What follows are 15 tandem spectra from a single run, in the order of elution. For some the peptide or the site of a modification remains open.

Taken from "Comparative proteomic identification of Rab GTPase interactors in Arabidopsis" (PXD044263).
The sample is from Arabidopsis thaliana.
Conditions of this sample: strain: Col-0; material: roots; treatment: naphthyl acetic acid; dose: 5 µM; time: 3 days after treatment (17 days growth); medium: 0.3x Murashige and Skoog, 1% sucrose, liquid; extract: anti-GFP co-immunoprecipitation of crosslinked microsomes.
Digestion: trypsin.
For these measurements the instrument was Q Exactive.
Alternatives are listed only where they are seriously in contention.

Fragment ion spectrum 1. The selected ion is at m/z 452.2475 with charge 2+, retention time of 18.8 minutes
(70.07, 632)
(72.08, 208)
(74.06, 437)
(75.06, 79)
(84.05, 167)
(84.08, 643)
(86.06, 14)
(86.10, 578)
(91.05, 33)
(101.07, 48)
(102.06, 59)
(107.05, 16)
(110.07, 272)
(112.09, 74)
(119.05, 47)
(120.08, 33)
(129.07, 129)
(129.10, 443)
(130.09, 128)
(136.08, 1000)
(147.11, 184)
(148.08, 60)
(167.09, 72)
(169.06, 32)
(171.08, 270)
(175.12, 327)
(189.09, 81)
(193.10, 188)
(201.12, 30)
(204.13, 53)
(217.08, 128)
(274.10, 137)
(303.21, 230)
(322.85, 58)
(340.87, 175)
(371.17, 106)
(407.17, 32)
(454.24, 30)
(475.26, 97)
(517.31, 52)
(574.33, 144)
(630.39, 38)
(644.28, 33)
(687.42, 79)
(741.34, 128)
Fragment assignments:
72.08 immonium V
74.06 a(1)
84.08 immonium K-NH3
86.10 immonium L/I
112.09 immonium R-NH3
175.12 y(1)
189.09 a(2)
217.08 b(2)
303.21 y(2)
475.26 y(3)
574.33 y(4)
687.42 y(5)
Best hit: TDLVD(+57.02)KR, probability 75%
Neutral mass: 902.480 Da

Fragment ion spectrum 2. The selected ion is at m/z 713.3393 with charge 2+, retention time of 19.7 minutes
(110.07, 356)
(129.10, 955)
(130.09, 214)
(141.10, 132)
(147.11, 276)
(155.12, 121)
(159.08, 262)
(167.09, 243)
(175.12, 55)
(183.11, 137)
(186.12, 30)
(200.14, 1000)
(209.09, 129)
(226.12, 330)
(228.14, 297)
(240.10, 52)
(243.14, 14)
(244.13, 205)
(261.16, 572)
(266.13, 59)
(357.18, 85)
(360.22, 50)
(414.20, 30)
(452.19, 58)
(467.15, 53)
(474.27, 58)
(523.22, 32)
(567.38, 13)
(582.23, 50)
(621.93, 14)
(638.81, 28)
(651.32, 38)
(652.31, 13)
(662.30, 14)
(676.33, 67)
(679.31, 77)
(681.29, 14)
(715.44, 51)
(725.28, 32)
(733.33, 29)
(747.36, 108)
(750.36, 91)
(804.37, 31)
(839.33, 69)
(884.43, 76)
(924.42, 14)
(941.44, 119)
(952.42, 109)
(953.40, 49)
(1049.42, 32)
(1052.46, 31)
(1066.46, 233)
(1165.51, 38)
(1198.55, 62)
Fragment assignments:
110.07 immonium H
129.10 y(1)-H2O
130.09 y(1)-NH3
147.11 y(1)
159.08 internal AS
200.14 a(2)
228.14 b(2)
243.14 y(2)-H2O
244.13 y(2)-NH3
261.16 y(2)
266.13 internal H(+57.02)A
357.18 b(3)
360.22 y(3)
474.27 y(4)
651.32 a(5)
662.30 b(5)-NH3
676.33 y(6)
679.31 b(5)
733.33 b(6)-NH3
747.36 y(7)
750.36 b(6)
924.42 y(8)-NH3
941.44 y(8)
952.42 b(8)
1049.42 b(9)-NH3
1052.46 y(9)-NH3
1066.46 b(9)
1165.51 b(10)
1198.55 y(10)
Best hit: NIEQH(+57.02)ASDNVNK, probability 70%
Neutral mass: 1424.664 Da

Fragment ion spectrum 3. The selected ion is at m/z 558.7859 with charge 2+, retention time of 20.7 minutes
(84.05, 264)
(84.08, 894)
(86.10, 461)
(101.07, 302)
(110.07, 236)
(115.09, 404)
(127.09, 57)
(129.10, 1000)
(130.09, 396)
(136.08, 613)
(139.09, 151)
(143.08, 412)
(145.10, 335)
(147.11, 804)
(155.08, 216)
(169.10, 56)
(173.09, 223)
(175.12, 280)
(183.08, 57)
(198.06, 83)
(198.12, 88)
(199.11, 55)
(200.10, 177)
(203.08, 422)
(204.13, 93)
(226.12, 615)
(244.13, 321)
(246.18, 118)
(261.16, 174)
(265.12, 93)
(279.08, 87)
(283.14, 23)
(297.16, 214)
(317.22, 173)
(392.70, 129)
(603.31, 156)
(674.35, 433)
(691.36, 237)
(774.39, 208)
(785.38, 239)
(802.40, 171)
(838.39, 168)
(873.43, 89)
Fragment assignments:
84.05 immonium Q-NH3
84.08 immonium K-NH3
86.10 immonium L/I
101.07 immonium Q
115.09 a(2)
129.10 y(1)-H2O
130.09 y(1)-NH3
143.08 b(2)
145.10 internal AT-CO
147.11 y(1)
155.08 internal AT-H2O
173.09 internal AT
200.10 internal AQ
226.12 b(3)-H2O
244.13 b(3)
261.16 y(2)
297.16 b(4)-H2O
392.70 y(7)-H2O++
603.31 y(5)
674.35 y(6)
785.38 y(7)-NH3
802.40 y(7)
873.43 y(8)
Best hit: AATAQANS(+27.99)LNK, probability 85%
Neutral mass: 1115.557 Da

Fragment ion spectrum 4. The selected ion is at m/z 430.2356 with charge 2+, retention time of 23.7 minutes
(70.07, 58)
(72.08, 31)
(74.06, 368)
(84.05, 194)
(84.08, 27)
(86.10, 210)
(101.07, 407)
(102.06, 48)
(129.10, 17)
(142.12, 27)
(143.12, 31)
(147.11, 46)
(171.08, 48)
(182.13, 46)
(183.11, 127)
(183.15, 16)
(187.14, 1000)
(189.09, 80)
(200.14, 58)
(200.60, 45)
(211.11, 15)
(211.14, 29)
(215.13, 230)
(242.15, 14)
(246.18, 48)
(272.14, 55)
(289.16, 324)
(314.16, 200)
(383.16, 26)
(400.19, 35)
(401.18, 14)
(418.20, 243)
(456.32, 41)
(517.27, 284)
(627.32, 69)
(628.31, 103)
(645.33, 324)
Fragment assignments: -
Best hit: unassigned
Neutral mass: 858.457 Da

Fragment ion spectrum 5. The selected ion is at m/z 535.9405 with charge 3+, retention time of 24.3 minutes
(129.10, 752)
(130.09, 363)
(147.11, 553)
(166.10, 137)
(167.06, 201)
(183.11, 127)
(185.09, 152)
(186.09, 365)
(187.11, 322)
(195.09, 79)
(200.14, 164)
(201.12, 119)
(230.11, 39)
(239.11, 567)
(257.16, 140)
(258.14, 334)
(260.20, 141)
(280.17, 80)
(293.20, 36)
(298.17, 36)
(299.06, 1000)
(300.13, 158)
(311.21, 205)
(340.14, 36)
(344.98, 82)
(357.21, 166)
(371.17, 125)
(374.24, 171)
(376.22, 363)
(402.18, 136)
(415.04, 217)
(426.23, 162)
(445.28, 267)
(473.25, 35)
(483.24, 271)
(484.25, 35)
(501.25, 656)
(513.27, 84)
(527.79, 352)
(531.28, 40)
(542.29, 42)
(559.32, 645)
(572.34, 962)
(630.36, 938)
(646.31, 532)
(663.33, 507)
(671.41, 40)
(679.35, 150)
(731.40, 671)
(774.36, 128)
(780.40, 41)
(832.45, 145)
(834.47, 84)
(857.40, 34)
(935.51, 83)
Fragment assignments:
129.10 y(1)-H2O
130.09 y(1)-NH3
147.11 y(1)
260.20 y(2)
280.17 y(5)++
300.13 internal NAN
311.21 b(3)-H2O
357.21 y(3)-NH3
371.17 internal ANAN
374.24 y(3)
426.23 b(4)-H2O
445.28 y(4)
513.27 b(5)-H2O
531.28 b(5)
542.29 y(5)-NH3
559.32 y(5)
630.36 y(6)
646.31 b(6)
731.40 y(7)
774.36 b(7)
832.45 y(8)
857.40 b(8)-H2O
Best hit: KSIS(+27.99)SDQTTANANIK, probability 50%; else (+27.99)-KSISSDQTTANANIK, probability 15%; else KS(+27.99)ISSDQTTANANIK, probability 10%; else KSISS(+27.99)DQTTANANIK, probability 10%
Neutral mass: 1604.800 Da

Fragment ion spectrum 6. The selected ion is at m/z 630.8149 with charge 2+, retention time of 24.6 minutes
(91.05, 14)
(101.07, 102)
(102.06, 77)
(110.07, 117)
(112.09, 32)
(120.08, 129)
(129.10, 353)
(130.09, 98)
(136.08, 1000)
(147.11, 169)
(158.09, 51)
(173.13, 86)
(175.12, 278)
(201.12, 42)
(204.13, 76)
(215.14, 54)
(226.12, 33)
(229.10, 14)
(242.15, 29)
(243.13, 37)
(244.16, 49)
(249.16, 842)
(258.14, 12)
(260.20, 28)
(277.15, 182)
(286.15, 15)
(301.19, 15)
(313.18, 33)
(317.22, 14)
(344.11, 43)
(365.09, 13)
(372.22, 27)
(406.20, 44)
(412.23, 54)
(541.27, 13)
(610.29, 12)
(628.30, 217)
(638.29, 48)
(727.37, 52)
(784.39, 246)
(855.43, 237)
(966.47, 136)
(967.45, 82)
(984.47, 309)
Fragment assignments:
102.06 immonium E
110.07 immonium H
129.10 y(1)-H2O
130.09 y(1)-NH3
136.08 immonium Y
147.11 y(1)
201.12 y(2)-NH3
215.14 internal IE-CO
243.13 internal IE
249.16 a(2)
277.15 b(2)
406.20 b(3)
412.23 y(3)
541.27 y(4)
610.29 y(5)-H2O
628.30 y(5)
727.37 y(6)
784.39 y(7)
855.43 y(8)
966.47 y(9)-H2O
967.45 y(9)-NH3
984.47 y(9)
Best hit: YIEAGVSEH(+57.02)AK, probability 70%
Neutral mass: 1259.615 Da

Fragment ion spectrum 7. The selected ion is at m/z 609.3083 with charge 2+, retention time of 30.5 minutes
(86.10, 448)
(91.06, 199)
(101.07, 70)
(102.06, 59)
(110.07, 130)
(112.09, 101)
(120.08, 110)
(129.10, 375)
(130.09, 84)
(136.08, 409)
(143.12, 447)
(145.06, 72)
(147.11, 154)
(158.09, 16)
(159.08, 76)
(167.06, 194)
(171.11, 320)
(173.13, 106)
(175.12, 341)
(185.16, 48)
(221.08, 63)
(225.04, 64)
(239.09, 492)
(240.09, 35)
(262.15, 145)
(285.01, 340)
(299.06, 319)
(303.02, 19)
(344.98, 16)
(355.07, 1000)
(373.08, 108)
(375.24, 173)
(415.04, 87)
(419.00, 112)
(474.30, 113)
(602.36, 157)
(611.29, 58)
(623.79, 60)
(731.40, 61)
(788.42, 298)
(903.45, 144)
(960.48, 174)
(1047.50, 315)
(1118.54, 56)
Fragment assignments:
86.10 immonium L/I
101.07 immonium Q
102.06 immonium E
112.09 immonium R-NH3
143.12 a(2)
158.09 y(1)-NH3
171.11 b(2)
175.12 y(1)
262.15 y(2)
375.24 y(3)
474.30 y(4)
602.36 y(5)
731.40 y(6)
788.42 y(7)
903.45 y(8)
960.48 y(9)
1047.50 y(10)
1118.54 y(11)
Best hit: VASGN(+0.98)GEQVLSR, probability 99%
Neutral mass: 1216.602 Da

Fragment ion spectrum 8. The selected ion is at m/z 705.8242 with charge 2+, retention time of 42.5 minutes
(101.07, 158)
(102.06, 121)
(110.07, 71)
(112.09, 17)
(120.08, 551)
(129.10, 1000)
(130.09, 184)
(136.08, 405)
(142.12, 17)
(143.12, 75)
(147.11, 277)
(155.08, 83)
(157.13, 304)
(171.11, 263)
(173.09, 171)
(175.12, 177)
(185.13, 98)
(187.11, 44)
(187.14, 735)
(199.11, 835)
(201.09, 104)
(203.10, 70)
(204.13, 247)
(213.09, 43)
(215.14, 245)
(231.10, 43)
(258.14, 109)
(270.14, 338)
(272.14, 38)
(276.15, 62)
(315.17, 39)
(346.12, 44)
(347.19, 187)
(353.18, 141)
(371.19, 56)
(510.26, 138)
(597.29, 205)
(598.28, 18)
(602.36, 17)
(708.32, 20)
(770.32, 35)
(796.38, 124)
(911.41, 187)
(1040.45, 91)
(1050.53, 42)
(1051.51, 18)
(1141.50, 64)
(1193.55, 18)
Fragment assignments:
101.07 immonium Q
102.06 immonium E
129.10 y(1)-H2O
130.09 y(1)-NH3
136.08 immonium Y
147.11 y(1)
155.08 internal AT-H2O
171.11 a(2)
173.09 internal AT
199.11 b(2)
201.09 internal AE
203.10 internal TE-CO
213.09 internal TE-H2O
231.10 internal TE
258.14 y(2)-H2O
270.14 b(3)
276.15 y(2)
346.12 internal TED
347.19 y(3)
353.18 b(4)-H2O
371.19 b(4)
510.26 y(4)
597.29 y(5)
708.32 y(6)-NH3
796.38 y(7)
911.41 y(8)
1040.45 y(9)
1141.50 y(10)
Best hit: (+27.99)-AVATEDAQSYAEK, probability 85%
Neutral mass: 1409.634 Da

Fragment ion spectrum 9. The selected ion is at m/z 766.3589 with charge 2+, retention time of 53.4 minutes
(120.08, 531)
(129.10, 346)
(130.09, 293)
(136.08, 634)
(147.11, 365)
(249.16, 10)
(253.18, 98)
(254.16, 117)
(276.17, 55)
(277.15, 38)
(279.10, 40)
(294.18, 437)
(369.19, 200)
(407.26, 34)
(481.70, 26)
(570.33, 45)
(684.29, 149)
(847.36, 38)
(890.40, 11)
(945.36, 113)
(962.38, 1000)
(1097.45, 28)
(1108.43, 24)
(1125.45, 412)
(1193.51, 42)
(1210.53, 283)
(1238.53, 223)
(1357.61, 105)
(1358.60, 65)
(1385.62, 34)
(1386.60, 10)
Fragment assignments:
120.08 immonium F
129.10 y(1)-H2O
130.09 y(1)-NH3
136.08 immonium Y
147.11 y(1)
254.16 b(2)
276.17 y(2)-H2O
277.15 y(2)-NH3
279.10 internal YD
294.18 y(2)
369.19 b(3)
407.26 y(3)
481.70 b(7)++
570.33 y(4)
684.29 b(5)
847.36 b(6)
945.36 b(7)-NH3
962.38 b(7)
1097.45 a(8)
1108.43 b(8)-NH3
1125.45 b(8)
1210.53 a(9)
1238.53 b(9)
Best hit: RPDEE(+57.02)YDYLFK, probability 35%; else RPDE(+57.02)EYDYLFK, probability 35%
Neutral mass: 1530.703 Da

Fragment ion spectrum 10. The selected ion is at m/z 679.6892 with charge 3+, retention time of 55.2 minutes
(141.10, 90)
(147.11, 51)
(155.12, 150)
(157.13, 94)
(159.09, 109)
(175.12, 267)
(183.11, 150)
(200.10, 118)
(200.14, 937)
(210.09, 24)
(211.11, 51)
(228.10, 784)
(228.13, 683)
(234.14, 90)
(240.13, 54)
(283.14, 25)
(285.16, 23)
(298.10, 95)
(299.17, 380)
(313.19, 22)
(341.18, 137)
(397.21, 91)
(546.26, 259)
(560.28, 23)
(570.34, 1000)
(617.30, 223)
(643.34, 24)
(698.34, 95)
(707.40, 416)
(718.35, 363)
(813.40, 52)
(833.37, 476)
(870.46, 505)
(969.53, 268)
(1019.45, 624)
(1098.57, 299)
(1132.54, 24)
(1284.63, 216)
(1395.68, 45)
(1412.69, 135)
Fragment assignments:
175.12 y(1)
200.14 a(2)
211.11 b(2)-NH3
228.13 b(2)
283.14 internal PNA
285.16 internal GVQ
299.17 b(3)
570.34 y(5)
698.34 y(11)-NH3++
707.40 y(6)
813.40 y(14)++
870.46 y(7)
969.53 y(8)
1098.57 y(9)
1284.63 y(10)
1395.68 y(11)-NH3
1412.69 y(11)
Best hit: NIAIGGVQE(+57.02)EVYHPNALR, probability 70%
Neutral mass: 2036.046 Da

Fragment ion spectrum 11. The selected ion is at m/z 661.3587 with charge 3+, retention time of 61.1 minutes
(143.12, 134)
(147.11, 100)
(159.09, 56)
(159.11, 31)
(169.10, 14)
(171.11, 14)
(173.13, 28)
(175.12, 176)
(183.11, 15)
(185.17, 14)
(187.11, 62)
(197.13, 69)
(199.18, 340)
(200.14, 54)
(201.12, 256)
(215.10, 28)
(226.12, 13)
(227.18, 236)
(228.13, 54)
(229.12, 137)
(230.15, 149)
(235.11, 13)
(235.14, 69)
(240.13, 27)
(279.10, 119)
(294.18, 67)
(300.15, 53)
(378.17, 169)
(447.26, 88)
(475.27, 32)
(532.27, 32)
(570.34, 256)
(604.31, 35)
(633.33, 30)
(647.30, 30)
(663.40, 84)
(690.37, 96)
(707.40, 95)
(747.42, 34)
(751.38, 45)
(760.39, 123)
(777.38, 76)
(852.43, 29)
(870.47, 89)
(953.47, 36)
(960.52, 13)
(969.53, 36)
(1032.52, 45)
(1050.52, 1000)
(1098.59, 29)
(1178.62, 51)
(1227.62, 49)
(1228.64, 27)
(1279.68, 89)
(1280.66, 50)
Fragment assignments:
159.11 internal VS-CO
169.10 internal VS-H2O
173.13 internal VT-CO
175.12 y(1)
183.11 internal VT-H2O
187.11 internal VS
199.18 a(2)
201.12 internal VT
215.10 internal DV
227.18 b(2)
230.15 internal TK
279.10 internal YD
378.17 internal VYD
475.27 y(4)
604.31 y(5)
751.38 y(6)
852.43 y(7)
953.47 y(8)
1032.52 y(9)-H2O
1050.52 y(9)
1178.62 y(10)
1279.68 y(11)
Best hit: LLVYDVTKPTTFENVSR, probability 99%
Neutral mass: 1981.054 Da

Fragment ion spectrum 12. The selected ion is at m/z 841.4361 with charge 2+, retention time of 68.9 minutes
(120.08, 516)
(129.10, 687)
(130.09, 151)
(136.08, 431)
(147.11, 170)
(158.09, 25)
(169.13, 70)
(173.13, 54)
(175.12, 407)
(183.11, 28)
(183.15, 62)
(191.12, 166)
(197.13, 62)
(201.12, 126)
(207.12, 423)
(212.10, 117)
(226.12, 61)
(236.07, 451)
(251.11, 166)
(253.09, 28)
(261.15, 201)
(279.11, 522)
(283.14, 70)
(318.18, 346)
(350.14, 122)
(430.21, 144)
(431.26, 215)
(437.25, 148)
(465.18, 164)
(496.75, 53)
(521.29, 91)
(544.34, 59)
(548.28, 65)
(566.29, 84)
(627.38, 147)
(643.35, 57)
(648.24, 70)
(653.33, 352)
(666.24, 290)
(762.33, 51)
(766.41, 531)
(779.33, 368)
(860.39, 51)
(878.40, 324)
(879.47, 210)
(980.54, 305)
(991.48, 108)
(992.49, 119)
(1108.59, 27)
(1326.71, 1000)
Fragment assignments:
129.10 y(1)-H2O
130.09 y(1)-NH3
147.11 y(1)
251.11 a(2)
261.15 y(2)
279.11 b(2)
318.18 y(3)
350.14 b(3)
431.26 y(4)
465.18 b(4)
544.34 y(5)
627.38 y(6)-CH4SO
648.24 b(6)-H2O
666.24 b(6)
779.33 b(7)
860.39 b(8)-H2O
878.40 b(8)
991.48 b(9)
992.49 b(9) isotope
Best hit: (+26.02)-DHADSNIVIM(+15.99)LIGNK, probability 85%
Neutral mass: 1680.858 Da

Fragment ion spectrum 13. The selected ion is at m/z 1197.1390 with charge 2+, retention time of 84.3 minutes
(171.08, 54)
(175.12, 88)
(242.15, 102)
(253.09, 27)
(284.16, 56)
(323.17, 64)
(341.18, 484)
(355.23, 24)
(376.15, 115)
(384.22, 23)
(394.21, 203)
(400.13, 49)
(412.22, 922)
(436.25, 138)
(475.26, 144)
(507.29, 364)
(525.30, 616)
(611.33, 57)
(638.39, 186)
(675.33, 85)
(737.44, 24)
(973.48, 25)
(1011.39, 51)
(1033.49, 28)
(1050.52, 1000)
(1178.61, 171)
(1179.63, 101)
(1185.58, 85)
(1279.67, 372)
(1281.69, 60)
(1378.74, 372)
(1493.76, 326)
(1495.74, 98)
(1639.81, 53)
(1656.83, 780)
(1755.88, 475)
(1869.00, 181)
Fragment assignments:
171.08 b(2)
175.12 y(1)
242.15 internal ALG
284.16 b(3)
323.17 b(4)-H2O
341.18 b(4)
355.23 internal LGAL
384.22 a(5)
394.21 b(5)-H2O
412.22 b(5)
475.26 y(4)
507.29 b(6)-H2O
525.30 b(6)
638.39 b(7)
1033.49 y(9)-NH3
1050.52 y(9)
1178.61 y(10)
1279.67 y(11)
1378.74 y(12)
1493.76 y(13)
1639.81 y(14)-NH3
1656.83 y(14)
1755.88 y(15)
1869.00 y(16)
Best hit: (+42.01)-GALGALLVYDVTKPTTFENVSR, probability 75%
Neutral mass: 2392.263 Da

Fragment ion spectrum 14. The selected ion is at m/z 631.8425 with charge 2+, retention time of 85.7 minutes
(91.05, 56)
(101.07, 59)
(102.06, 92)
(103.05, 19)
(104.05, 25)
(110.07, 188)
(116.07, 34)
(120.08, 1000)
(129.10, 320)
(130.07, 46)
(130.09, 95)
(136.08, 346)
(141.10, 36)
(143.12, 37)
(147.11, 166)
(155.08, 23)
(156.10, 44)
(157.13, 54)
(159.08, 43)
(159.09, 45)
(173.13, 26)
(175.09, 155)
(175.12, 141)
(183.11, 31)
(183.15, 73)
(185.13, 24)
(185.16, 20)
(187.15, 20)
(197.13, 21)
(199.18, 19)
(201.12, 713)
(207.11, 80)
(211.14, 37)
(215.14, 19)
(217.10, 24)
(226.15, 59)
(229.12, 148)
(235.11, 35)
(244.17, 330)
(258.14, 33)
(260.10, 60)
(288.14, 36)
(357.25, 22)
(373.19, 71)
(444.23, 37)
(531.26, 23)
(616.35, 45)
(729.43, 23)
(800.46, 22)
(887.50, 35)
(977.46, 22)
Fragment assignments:
120.08 immonium F
129.10 y(1)-H2O
130.09 y(1)-NH3
147.11 y(1)
157.13 internal AI-CO
159.08 internal SA
159.09 immonium W
183.15 internal IP-CO
185.13 internal AI
201.12 a(2)
207.11 internal FS-CO
211.14 internal IP
217.10 internal FS-H2O
226.15 y(2)-H2O
229.12 b(2)
235.11 internal FS
244.17 y(2)
260.10 internal GW(+15.99)
357.25 y(3)
373.19 internal IGW(+15.99)
616.35 y(5)
729.43 y(6)
800.46 y(7)
887.50 y(8)
Best hit: DIFSAIGW(+15.99)IPK, probability 75%
Neutral mass: 1261.670 Da

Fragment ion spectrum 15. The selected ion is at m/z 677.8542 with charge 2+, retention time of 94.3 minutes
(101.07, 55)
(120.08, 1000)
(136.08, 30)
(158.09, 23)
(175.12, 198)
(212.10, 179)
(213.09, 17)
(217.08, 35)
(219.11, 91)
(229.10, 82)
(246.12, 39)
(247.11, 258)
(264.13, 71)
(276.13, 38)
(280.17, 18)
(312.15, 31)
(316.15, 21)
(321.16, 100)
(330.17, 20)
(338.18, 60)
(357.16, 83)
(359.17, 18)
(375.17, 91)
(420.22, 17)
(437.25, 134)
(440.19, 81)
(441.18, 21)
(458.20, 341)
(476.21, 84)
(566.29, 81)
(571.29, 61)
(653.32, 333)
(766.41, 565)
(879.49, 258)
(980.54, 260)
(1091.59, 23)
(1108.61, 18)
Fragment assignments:
101.07 immonium Q
120.08 immonium F
136.08 immonium Y
158.09 y(1)-NH3
175.12 y(1)
217.08 internal SE
219.11 a(2)
229.10 b(2)-H2O
247.11 b(2)
276.13 internal FQ
312.15 internal LSE-H2O
316.15 internal SEV
321.16 y(2)-NH3
330.17 internal LSE
338.18 y(2)
357.16 b(3)-H2O
375.17 b(3)
420.22 y(3)-NH3
437.25 y(3)
458.20 b(4)-H2O
476.21 b(4)
566.29 y(4)
571.29 b(5)-H2O
653.32 y(5)
766.41 y(6)
879.49 y(7)
980.54 y(8)
1108.61 y(9)
Best hit: (+27.99)-AFQTILSEVYR, probability 85%
Neutral mass: 1353.694 Da